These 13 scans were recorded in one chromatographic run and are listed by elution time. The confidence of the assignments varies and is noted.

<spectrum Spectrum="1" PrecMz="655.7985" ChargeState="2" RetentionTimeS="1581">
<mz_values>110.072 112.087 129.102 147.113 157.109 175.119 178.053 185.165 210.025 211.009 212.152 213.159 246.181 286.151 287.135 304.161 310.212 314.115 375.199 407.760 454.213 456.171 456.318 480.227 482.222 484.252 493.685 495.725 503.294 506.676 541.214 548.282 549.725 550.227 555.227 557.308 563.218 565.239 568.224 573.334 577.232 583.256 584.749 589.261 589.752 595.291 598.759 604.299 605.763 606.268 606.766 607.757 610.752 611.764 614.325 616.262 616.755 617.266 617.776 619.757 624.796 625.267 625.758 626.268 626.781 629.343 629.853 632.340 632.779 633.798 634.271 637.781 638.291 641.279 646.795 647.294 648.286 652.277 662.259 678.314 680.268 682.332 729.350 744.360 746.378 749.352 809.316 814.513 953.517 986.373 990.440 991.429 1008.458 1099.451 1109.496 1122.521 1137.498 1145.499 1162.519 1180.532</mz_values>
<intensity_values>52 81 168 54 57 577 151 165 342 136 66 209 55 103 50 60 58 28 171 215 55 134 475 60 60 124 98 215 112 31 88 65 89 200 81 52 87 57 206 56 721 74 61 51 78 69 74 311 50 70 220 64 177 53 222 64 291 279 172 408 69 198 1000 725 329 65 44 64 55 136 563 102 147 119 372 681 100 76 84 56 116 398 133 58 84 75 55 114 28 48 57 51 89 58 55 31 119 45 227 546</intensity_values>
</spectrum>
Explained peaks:
- 112.09: Imm-R-NH3
- 157.11: y1-H2O
- 175.12: y1
- 185.17: a2
- 213.16: b2
- 286.15: y2-H2O
- 287.14: y2-NH3
- 304.16: y2
- 375.20: y3
- 503.29: y4
- 541.21: y9-NH3 2+
- 549.73: y9 2+
- 606.27: y10 2+
- 614.33: y5-H2O
- 632.34: y5
- 646.80: precursor-H2O 2+
- 647.29: precursor-NH3 2+
- 729.35: y6-NH3
- 746.38: y6
Hits:
1) VLIGENEKAER with an iron(III) ion in place of three protons (+52.911 Da); the site is not settled, 0.90

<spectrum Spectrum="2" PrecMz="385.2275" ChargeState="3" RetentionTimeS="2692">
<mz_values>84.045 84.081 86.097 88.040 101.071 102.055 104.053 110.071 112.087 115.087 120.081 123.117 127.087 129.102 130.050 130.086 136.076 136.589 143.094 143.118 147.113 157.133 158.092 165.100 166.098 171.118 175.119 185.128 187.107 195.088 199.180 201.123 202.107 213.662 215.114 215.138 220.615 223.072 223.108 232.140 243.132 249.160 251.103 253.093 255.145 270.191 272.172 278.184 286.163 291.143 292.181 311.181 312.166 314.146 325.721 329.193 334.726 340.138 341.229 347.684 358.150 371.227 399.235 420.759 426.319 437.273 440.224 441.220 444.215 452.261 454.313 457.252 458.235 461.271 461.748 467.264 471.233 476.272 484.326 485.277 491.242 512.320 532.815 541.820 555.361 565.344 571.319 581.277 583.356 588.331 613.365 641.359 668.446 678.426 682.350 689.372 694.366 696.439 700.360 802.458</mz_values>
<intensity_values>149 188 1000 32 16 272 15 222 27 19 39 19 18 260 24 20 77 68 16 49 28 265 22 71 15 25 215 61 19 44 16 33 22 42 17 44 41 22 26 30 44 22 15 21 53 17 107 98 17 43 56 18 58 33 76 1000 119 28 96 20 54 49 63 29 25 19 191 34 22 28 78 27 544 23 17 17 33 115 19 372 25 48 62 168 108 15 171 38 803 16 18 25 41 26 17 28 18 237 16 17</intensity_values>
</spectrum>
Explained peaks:
- 84.05: Imm-E-H2O
- 86.10: Imm-L/I
- 102.06: Imm-E
- 112.09: Imm-R-NH3
- 136.59: y2 2+
- 157.13: a2
- 158.09: y1-NH3
- 165.10: y3 2+
- 171.12: b3 2+
- 175.12: y1
- 185.13: b2
- 215.14: int. LE-CO
- 243.13: int. LE
- 255.15: y2-NH3
- 270.19: int. IR
- 272.17: y2
- 286.16: y5 2+
- 292.18: b5 2+
- 311.18: y3-H2O
- 312.17: y3-NH3
- 329.19: y3
- 341.23: b3
- 399.24: int. RLE
- 426.32: a4
- 440.22: y4-H2O
- 454.31: b4
- 458.24: y4
- 476.27: y8-H2O 2+
- 485.28: y8 2+
- 512.32: int. IRLE
- 532.82: y9-H2O 2+
- 541.82: y9 2+
- 555.36: a5
- 565.34: b5-H2O
- 571.32: y5
- 583.36: b5
- 668.45: a6
- 678.43: b6-H2O
- 682.35: y6-H2O
- 696.44: b6
- 700.36: y6
Hits:
1) AIRLELQ(deam)GPR, 0.99
Mods: deamidation on Q7 | Molecular formula: C50H88N16O15 | Explained intensity: 74% | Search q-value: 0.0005

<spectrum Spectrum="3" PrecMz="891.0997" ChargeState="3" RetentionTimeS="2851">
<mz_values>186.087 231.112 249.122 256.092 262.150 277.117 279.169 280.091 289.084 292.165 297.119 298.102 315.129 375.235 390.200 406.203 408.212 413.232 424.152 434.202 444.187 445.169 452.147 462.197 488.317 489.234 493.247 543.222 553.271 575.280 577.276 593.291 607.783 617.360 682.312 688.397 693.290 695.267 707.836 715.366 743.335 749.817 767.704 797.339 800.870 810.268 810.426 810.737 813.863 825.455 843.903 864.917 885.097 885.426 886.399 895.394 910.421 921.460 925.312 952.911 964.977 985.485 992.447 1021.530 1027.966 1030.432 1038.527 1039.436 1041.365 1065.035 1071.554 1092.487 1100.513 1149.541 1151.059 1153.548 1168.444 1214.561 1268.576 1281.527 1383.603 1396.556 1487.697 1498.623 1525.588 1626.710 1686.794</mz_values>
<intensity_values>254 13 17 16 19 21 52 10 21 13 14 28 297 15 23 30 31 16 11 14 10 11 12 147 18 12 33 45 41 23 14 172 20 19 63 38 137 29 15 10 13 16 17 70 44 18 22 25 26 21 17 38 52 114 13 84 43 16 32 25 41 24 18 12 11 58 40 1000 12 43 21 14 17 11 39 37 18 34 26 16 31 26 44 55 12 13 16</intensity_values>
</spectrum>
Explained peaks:
- 262.15: y2
- 375.24: y3
- 413.23: y7 2+
- 488.32: y4
- 493.25: y8 2+
- 543.22: b5
- 607.78: y10 2+
- 617.36: y5
- 688.40: y6
- 707.84: y12 2+
- 743.34: b7
- 767.70: y21 3+
- 800.87: y14 2+
- 825.46: y7
- 843.90: b16 2+
- 864.92: y15 2+
- 885.10: precursor-H2O 3+
- 885.43: precursor-NH3 3+
- 921.46: y16 2+
- 964.98: y17 2+
- 985.49: y8
- 992.45: b18 2+
- 1027.97: b19 2+
- 1065.04: y19 2+
- 1071.55: b10
- 1092.49: b20 2+
- 1100.51: y9
- 1151.06: y21 2+
- 1214.56: y10
- 1686.79: b16
Hits:
1) C(pyrocam)VKGDSLSLKGETVNDC(cam)HAEIISR, 0.70

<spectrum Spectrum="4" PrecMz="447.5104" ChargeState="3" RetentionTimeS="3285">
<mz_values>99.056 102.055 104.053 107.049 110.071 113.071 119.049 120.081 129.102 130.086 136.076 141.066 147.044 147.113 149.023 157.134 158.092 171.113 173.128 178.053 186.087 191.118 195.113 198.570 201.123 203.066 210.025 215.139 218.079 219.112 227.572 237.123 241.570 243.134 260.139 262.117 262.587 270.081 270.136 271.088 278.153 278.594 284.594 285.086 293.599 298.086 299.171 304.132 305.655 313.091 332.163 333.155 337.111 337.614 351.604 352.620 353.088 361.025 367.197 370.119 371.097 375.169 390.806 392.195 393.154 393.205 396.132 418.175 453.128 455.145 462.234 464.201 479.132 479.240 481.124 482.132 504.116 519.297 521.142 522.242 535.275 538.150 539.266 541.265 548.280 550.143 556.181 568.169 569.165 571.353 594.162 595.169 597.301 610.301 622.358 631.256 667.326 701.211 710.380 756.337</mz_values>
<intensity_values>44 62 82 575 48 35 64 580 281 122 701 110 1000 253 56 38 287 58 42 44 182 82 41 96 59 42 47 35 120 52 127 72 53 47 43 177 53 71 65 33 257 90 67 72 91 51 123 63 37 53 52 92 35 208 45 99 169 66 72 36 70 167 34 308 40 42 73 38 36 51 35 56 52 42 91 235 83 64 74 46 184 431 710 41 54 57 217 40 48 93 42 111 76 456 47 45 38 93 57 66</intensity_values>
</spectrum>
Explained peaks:
- 104.05: Imm-M
- 120.08: Imm-F
- 129.10: y1-H2O
- 130.09: y1-NH3
- 136.08: Imm-Y
- 147.11: y1
- 158.09: a2
- 186.09: b2
- 270.14: y4 2+
- 278.15: y2
- 299.17: b3
- 305.66: y5 2+
- 333.16: int. AFN
- 375.17: y3-NH3
- 392.20: y3
- 453.13: a4
- 481.12: b4
- 522.24: y4-NH3
- 539.27: y4
- 550.14: b5-H2O
- 610.30: y5
- 756.34: y6-NH3
Hits:
1) NALESYAFNMK and an iron(III) ion in place of three protons (+52.911 Da), position not fixed by the fragments, 0.90

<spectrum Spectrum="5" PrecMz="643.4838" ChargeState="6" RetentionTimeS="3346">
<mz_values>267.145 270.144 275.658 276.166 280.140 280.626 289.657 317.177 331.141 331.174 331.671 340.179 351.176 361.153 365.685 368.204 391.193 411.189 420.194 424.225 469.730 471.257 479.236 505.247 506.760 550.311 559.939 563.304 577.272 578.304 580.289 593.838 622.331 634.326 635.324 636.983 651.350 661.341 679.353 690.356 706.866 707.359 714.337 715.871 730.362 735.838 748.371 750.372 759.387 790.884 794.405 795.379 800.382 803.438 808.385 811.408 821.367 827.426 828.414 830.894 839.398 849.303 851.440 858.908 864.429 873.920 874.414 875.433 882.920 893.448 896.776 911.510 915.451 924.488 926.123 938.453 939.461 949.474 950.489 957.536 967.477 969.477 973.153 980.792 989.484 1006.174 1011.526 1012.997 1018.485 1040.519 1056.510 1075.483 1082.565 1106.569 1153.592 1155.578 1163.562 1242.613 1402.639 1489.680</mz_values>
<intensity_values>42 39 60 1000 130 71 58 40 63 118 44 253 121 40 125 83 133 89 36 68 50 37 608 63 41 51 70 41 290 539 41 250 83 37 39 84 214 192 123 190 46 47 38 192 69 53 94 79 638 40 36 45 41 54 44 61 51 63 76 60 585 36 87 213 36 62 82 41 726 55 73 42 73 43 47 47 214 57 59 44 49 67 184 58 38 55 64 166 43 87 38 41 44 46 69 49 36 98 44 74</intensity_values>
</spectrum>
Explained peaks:
- 276.17: y2
- 280.14: b3
- 280.63: y4-NH3 2+
- 289.66: b6 2+
- 331.14: int. C(cam)VA
- 331.17: b7-H2O 2+
- 331.67: b7-NH3 2+
- 340.18: b7 2+
- 351.18: b4
- 361.15: int. VTC(cam)
- 391.19: y3
- 411.19: b8-H2O 2+
- 420.19: b8 2+
- 469.73: b9 2+
- 479.24: b5
- 505.25: b10 2+
- 550.31: a6
- 559.94: y13 3+
- 577.27: y4
- 578.30: b6
- 593.84: y9 2+
- 651.35: y10 2+
- 661.34: b7-H2O
- 679.35: b7
- 690.36: y5
- 706.87: y11-H2O 2+
- 707.36: y11-NH3 2+
- 715.87: y11 2+
- 759.39: y12 2+
- 803.44: y6
- 821.37: b8-H2O
- 830.89: y13-NH3 2+
- 864.43: y21 3+
- 873.92: y14-H2O 2+
- 874.41: y14-NH3 2+
- 882.92: y14 2+
- 896.78: y22 3+
- 938.45: b9
- 939.46: y15 2+
- 949.47: y24 3+
- 973.15: y25 3+
- 989.48: b19 2+
- 1006.17: y26 3+
- 1013.00: y16 2+
- 1155.58: b31 3+
- 1163.56: y19 2+
Hits:
1) AHAAQVTC(cam)VAASPHKDSVFLSC(cam)SEDNRILLWDTR via the M+1 peak, 0.99
Mods: carbamidomethylation on C8 and carbamidomethylation on C22 | Molecular formula: C165H260N50O53S2 | Explained intensity: 67% | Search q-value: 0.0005

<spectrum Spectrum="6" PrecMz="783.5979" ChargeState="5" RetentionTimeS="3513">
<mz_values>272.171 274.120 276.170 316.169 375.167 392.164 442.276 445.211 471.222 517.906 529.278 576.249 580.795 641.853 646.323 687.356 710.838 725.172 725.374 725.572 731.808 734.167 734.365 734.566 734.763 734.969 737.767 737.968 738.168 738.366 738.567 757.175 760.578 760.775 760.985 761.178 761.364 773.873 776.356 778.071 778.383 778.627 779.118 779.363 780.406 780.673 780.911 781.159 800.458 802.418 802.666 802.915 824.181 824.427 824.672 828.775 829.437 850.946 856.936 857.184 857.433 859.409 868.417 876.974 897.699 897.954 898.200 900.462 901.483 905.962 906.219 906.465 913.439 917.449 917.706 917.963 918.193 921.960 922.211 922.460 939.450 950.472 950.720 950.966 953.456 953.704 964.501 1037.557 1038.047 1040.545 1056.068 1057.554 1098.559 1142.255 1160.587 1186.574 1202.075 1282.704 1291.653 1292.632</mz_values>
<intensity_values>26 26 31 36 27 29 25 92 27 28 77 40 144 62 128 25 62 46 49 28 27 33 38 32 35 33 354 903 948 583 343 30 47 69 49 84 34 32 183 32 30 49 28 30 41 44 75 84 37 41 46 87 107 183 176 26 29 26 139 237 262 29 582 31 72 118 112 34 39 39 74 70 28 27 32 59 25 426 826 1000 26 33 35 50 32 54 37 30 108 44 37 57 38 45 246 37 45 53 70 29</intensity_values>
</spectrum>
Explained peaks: none made
Hits: not identified

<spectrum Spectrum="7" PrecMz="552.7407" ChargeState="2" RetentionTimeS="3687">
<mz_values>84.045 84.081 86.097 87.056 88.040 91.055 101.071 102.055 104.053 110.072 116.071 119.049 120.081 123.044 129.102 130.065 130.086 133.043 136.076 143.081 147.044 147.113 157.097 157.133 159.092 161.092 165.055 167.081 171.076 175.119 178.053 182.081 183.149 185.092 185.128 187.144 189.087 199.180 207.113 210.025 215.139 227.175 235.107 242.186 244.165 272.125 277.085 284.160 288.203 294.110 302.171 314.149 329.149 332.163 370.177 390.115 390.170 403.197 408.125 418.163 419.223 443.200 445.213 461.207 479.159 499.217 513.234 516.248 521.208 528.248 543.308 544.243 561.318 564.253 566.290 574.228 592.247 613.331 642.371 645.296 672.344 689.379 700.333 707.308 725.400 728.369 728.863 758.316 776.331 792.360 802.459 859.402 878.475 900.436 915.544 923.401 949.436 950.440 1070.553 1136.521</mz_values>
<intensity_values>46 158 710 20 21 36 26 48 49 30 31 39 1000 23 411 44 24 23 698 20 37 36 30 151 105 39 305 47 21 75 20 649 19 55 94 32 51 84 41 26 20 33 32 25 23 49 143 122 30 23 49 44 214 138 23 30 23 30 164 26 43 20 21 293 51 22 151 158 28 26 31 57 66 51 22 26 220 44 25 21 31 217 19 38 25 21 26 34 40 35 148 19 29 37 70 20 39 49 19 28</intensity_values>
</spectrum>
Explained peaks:
- 84.05: Imm-E-H2O
- 86.10: Imm-L/I
- 102.06: Imm-E
- 104.05: Imm-M
- 120.08: Imm-F
- 136.08: Imm-Y
- 157.10: int. PS-CO
- 157.13: a2
- 167.08: int. PS-H2O
- 182.08: y1
- 185.09: int. PS
- 185.13: b2
- 207.11: int. SF-CO
- 235.11: int. SF
- 277.09: int. M(ox)E
- 329.15: y2
- 332.16: b3
- 390.12: int. M(ox)EM-H2O
- 390.17: int. IM(ox)E
- 408.13: int. M(ox)EM
- 443.20: b4-H2O
- 461.21: b4
- 513.23: y4
- 521.21: int. IM(ox)EM
- 528.25: b5-CH4SO
- 564.25: a5
- 592.25: b5
- 758.32: b7-H2O
- 776.33: b7
- 859.40: b8-CH4SO
- 923.40: b8
Hits:
1) AIM(ox)EMPSFY, 0.99
Mods: oxidation on M3 | Molecular formula: C50H73N9O15S2 | Explained intensity: 59% | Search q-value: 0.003 | Termini: one end was not made by the enzyme

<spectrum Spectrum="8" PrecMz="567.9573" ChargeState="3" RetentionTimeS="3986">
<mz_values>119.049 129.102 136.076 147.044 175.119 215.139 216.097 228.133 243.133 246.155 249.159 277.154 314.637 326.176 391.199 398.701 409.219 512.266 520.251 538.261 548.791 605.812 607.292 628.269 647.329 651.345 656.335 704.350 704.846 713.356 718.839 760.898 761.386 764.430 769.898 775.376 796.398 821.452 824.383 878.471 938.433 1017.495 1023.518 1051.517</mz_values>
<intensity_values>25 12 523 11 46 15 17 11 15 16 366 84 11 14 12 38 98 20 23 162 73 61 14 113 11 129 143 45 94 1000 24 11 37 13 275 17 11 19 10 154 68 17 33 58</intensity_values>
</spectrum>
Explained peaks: none made
Hits: no confident match

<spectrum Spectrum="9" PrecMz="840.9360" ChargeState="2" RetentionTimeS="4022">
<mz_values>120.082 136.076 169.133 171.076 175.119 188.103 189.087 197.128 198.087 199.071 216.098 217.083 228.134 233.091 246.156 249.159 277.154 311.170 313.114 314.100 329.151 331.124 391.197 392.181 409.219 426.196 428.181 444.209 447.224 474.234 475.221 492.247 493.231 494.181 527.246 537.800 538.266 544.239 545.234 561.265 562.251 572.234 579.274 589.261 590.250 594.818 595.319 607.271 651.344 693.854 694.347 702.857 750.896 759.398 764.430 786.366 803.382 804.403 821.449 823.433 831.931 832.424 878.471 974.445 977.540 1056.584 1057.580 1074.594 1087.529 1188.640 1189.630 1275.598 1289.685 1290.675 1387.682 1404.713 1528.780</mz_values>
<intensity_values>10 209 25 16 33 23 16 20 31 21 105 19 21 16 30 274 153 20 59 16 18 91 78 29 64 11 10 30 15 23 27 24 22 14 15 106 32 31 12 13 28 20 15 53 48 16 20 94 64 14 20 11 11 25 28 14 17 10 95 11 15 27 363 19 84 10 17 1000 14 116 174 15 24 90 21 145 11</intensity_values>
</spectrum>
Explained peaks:
- 136.08: Imm-Y
- 169.13: int. PV-CO
- 175.12: y1
- 188.10: int. NT-CO
- 189.09: int. TN(deam)-CO
- 197.13: int. PV
- 198.09: int. NT-H2O
- 199.07: int. TN(deam)-H2O
- 216.10: int. NT
- 217.08: int. TN(deam)
- 228.13: int. LN
- 246.16: y2
- 249.16: a2
- 277.15: b2
- 311.17: int. PVGG
- 313.11: int. NTN(deam)-H2O
- 331.12: int. NTN(deam)
- 391.20: b3
- 409.22: y3
- 444.21: int. LNTN(deam)
- 474.23: b4-H2O
- 475.22: b4-NH3
- 492.25: b4
- 537.80: y10 2+
- 538.27: y4
- 579.27: a5
- 589.26: b5-H2O
- 590.25: b5-NH3
- 595.32: y11 2+
- 607.27: b5
- 651.34: y5
- 693.85: y13-H2O 2+
- 694.35: y13-NH3 2+
- 702.86: y13 2+
- 759.40: y14 2+
- 764.43: y6
- 786.37: b7-NH3
- 821.45: y7
- 831.93: precursor-H2O 2+
- 832.42: precursor-NH3 2+
- 878.47: y8
- 977.54: y9
- 1056.58: y10-H2O
- 1074.59: y10
- 1189.63: y11
- 1290.68: y12
- 1387.68: y13-NH3
- 1404.71: y13
Hits:
1) YLNTN(deam)PVGGLLEYAR, 0.90
2) YLN(deam)TNPVGGLLEYAR, 0.10
Mods: deamidation on N5 | Molecular formula: C76H117N19O24 | Explained intensity: 87% | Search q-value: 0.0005

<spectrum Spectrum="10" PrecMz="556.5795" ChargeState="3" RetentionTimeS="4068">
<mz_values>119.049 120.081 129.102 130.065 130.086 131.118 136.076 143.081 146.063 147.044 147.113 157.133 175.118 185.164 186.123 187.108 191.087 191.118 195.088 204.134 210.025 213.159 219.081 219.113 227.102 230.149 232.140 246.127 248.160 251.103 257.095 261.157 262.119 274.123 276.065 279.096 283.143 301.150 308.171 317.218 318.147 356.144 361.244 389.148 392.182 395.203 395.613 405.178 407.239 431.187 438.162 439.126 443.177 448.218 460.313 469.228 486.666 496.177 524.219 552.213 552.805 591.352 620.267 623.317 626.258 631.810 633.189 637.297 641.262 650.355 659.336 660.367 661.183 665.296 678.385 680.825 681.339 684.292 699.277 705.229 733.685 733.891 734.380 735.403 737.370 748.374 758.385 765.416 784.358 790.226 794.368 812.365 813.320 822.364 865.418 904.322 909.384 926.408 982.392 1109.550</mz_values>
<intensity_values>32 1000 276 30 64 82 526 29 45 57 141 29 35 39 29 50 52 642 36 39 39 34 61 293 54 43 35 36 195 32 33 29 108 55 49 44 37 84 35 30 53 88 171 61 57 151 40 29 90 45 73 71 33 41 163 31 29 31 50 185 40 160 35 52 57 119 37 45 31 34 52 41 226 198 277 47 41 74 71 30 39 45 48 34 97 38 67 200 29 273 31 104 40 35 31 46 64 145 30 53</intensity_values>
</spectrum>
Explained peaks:
- 120.08: Imm-F
- 129.10: y1-H2O
- 130.09: y1-NH3
- 136.08: Imm-Y
- 147.11: y1
- 185.16: int. VL-CO
- 191.12: a2
- 213.16: int. VL
- 219.08: int. SM
- 219.11: b2
- 230.15: y2-H2O
- 248.16: y2
- 318.15: int. SMV
- 361.24: y3
- 405.18: int. SSMV
- 460.31: y4
- 591.35: y5
- 633.19: a5
- 661.18: b5
- 678.39: y6
- 765.42: y7
- 790.23: b6
Hits:
1) AFYPEEISSMVLTK with an iron(III) ion in place of three protons (+52.911 Da); the site is not settled, 0.90

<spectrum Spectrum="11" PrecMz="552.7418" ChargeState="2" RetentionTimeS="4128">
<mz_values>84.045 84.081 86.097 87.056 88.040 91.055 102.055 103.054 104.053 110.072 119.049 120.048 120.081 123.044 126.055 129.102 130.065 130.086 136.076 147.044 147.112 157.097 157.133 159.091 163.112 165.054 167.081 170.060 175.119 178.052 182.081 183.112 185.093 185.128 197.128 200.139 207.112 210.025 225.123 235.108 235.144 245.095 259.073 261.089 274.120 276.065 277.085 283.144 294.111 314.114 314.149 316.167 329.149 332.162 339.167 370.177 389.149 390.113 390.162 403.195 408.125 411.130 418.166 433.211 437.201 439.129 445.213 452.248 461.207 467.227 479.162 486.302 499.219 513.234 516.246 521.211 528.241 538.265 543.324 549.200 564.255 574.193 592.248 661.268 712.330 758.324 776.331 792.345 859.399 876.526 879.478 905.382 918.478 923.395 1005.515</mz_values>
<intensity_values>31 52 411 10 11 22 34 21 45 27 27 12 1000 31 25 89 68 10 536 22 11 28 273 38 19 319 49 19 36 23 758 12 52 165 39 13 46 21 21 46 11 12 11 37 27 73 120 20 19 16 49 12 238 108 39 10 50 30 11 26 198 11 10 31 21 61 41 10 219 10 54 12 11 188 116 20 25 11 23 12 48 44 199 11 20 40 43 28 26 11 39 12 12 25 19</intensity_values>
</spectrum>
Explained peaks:
- 84.05: Imm-E-H2O
- 86.10: Imm-L/I
- 102.06: Imm-E
- 104.05: Imm-M
- 120.08: Imm-F
- 136.08: Imm-Y
- 157.10: int. PS-CO
- 157.13: a2
- 167.08: int. PS-H2O
- 182.08: y1
- 185.09: int. PS
- 185.13: b2
- 207.11: int. SF-CO
- 235.11: int. SF
- 259.07: int. M(ox)E-H2O
- 261.09: int. EM
- 277.09: int. M(ox)E
- 329.15: y2
- 332.16: b3
- 390.11: int. M(ox)EM-H2O
- 408.13: int. M(ox)EM
- 433.21: a4
- 461.21: b4
- 513.23: y4
- 521.21: int. IM(ox)EM
- 564.26: a5
- 592.25: b5
- 712.33: b7-CH4SO
- 758.32: b7-H2O
- 776.33: b7
- 859.40: b8-CH4SO
- 905.38: b8-H2O
- 923.40: b8
Hits:
1) AIM(ox)EMPSFY, 0.80
2) AIMEM(ox)PSFY, 0.20

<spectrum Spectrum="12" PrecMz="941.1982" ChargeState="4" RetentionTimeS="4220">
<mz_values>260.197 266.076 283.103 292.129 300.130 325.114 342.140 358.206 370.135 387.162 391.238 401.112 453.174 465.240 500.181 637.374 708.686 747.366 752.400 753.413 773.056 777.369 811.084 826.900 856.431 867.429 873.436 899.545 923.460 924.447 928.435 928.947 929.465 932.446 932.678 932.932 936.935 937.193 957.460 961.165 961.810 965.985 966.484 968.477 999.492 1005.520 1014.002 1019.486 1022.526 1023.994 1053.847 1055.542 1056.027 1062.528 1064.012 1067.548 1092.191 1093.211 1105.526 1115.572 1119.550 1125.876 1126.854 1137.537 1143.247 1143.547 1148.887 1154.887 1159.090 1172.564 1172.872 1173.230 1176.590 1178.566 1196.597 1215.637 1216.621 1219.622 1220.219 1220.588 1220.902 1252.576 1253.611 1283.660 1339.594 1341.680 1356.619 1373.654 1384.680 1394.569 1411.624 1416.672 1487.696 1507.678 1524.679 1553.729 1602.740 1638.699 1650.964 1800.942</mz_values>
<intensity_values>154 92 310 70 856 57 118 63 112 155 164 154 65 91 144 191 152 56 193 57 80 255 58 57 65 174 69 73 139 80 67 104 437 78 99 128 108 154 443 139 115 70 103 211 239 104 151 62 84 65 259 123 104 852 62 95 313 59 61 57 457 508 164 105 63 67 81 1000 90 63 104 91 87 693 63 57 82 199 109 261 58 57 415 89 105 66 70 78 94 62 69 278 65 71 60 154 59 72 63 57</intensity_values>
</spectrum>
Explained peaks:
- 260.20: y2
- 283.10: b3-NH3
- 300.13: b3
- 370.14: b4-NH3
- 387.16: b4
- 391.24: y3
- 637.37: y5
- 708.69: y19 3+
- 752.40: y6
- 777.37: y13 2+
- 826.90: y14 2+
- 867.43: y7
- 923.46: y25 3+
- 928.95: y16 2+
- 936.94: precursor-NH3 4+
- 937.19: precursor-NH3 4+ 13C
- 957.46: y17 2+
- 961.17: y26 3+
- 968.48: y8
- 999.49: y27 3+
- 1014.00: y18 2+
- 1053.85: y28 3+
- 1062.53: y19 2+
- 1067.55: y9
- 1092.19: y29 3+
- 1119.55: y20 2+
- 1125.88: y30 3+
- 1154.89: y31 3+
- 1178.57: y32 3+
- 1196.60: y10
- 1219.62: y22 2+
- 1253.61: y11
- 1283.66: y23 2+
- 1339.59: b25-NH3 2+
- 1384.68: y25 2+
- 1394.57: b13-NH3
- 1416.67: y12
- 1524.68: b14
- 1553.73: y13
Hits:
1) NNASTDYDLSDKSINPLGGFVHYGEVTN(deam)DFVMLK, 0.99
Mods: deamidation on N28 | Molecular formula: C166H249N41O57S | Explained intensity: 65% | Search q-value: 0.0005

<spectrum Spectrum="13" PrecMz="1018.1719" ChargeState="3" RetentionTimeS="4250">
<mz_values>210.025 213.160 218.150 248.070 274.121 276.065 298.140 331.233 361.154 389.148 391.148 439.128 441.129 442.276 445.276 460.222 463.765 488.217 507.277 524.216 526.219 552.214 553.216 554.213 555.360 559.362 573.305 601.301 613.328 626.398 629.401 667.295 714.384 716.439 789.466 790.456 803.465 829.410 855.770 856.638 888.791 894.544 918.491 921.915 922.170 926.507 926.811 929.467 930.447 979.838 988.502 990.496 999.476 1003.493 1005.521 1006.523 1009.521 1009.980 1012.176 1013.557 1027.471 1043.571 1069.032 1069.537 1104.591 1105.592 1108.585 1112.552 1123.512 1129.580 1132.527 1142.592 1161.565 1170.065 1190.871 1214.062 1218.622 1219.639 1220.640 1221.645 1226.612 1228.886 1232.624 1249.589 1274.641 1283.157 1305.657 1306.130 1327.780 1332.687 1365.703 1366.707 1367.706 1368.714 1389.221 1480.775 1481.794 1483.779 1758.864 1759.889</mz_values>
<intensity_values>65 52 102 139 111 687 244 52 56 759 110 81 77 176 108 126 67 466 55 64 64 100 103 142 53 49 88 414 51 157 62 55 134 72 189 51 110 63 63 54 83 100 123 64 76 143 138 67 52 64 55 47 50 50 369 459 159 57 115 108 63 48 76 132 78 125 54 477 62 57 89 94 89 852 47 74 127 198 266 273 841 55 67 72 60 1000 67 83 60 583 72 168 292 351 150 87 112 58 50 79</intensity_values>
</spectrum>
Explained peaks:
- 213.16: int. IV
- 248.07: a2
- 274.12: int. C(cam)I
- 276.07: b2
- 361.15: a3
- 389.15: b3
- 442.28: y4
- 460.22: a4
- 463.77: y8 2+
- 488.22: b4
- 507.28: y9 2+
- 555.36: y5
- 573.31: a5
- 601.30: b5
- 626.40: y6
- 714.38: b6
- 789.47: y7
- 829.41: b7
- 888.79: y22 3+
- 926.51: y8
- 999.48: b9-H2O
- 1012.18: precursor-H2O 3+
- 1013.56: y9
- 1069.03: y17 2+
- 1069.54: y17 2+ 13C
- 1112.55: y18 2+
- 1123.51: b18-H2O 2+
- 1132.53: b18 2+
- 1142.59: y10
- 1161.57: y19-NH3 2+
- 1170.07: y19 2+
- 1214.06: b19 2+
- 1226.61: y20 2+
- 1249.59: b20 2+
- 1274.64: y21-NH3 2+
- 1283.16: y21 2+
- 1305.66: y11
- 1306.13: b21 2+
- 1332.69: y22 2+
- 1389.22: y23 2+
- 1758.86: y14-NH3
Hits:
1) N(deam)C(cam)IVLIDSTPYRQWYESHYALPLGR, 0.99
Mods: deamidation on N1 and carbamidomethylation on C2 | Molecular formula: C139H206N36O40S | Explained intensity: 58% | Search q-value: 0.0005

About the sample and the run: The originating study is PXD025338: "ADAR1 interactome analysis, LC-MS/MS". Taxon: Homo sapiens. The study examines how the E3 ubiquitin ligase SMURF2 regulates the RNA editing enzyme ADAR1p110 and its protein-protein interactions. Tagged ADAR1p110 or MYC-tagged proteins were immunoprecipitated from transduced HEK-293T cells and the co-purified proteins were identified by LC-MS/MS. Conditions of this sample: strain: HEK-293T; material: cells. Proteolysis was carried out with trypsin. For these measurements the instrument was Q Exactive and fragmentation was done by HCD.